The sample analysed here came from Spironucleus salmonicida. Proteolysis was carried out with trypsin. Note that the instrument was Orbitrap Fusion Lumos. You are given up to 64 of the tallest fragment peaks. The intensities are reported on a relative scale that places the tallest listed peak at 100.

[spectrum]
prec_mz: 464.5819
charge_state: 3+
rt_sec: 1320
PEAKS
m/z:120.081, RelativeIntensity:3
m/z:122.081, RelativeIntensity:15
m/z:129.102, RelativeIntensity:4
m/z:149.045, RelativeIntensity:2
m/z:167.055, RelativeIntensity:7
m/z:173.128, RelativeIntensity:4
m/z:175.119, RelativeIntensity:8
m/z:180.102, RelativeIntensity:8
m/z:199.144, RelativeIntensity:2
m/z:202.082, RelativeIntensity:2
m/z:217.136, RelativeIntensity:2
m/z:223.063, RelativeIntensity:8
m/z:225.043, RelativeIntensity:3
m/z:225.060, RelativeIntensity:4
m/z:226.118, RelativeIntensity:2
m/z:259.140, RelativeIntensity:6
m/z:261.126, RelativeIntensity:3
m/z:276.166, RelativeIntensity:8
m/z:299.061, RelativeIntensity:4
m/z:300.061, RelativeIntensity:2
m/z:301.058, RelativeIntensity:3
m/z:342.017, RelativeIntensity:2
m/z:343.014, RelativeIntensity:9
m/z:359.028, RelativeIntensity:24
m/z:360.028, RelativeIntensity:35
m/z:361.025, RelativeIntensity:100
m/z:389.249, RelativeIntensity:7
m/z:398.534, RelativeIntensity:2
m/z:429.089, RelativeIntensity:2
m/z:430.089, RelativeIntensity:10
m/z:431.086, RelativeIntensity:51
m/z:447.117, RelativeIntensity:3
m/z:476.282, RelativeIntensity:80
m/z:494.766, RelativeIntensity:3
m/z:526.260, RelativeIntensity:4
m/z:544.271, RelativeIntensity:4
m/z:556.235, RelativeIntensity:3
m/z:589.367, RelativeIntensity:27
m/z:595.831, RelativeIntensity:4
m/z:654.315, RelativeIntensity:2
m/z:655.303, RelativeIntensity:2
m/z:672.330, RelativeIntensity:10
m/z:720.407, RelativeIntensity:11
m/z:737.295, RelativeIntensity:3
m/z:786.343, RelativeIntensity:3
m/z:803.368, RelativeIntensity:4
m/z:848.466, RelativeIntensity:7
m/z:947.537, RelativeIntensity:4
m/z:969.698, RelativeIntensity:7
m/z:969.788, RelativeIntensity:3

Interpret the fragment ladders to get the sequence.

Precursor at m/z 464.5819 and 3+, hence neutral mass 1390.724 Da.

The y series goes from the C-terminus, and its starting value is water plus a proton (19.018):
y1 175.119: +156.101 = R
y2 276.166: +101.047 = T
y3 389.249: +113.083 = L/I
y4 476.282: +87.033 = S
y5 589.367: +113.085 = L/I
y6 720.407: +131.040 = M
y7 848.466: +128.059 = Q
y8 947.537: +99.071 = V
End of the y ladder to MH+: 444.19 = a gap that this step does not resolve

b ladder, starting at 1.007 for a proton, read from the N-terminus:
b2 202.082: +201.075 = possibly N + S
b(n) 544.271: +342.189 = possibly R + W
b(n) 672.330: +128.059 = Q
b(n) 803.368: +131.038 = M

Joining the ladders at b 202.082 and y 947.537: 243.12 = possibly D + K, or G + W, or R + S

The steps fix [201.075 Da][243.12 Da]VQMLSLTR, where a mass stands for residues that they leave open. Leu and Ile weigh the same, so both are written L.

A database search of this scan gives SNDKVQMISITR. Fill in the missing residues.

SN accounts for the 201.075 gap (calc. 201.075).
DK accounts for the 243.12 gap (calc. 243.122).
Peptide mass: 1390.724 Da (calculated).

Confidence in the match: near certain, 99%
Fragment matches: 476.28 y4; 589.37 y5; 720.41 y6; 672.33 b6; 276.17 y2; 175.12 y1; 848.47 y7; 389.25 y3; 259.14 y2-NH3; 947.54 y8; 526.26 b5-H2O; 544.27 b5; 803.37 b7; 595.83 y10^2+; 786.34 b7-NH3; 655.30 b6-NH3; 654.32 b6-H2O; 202.08 b2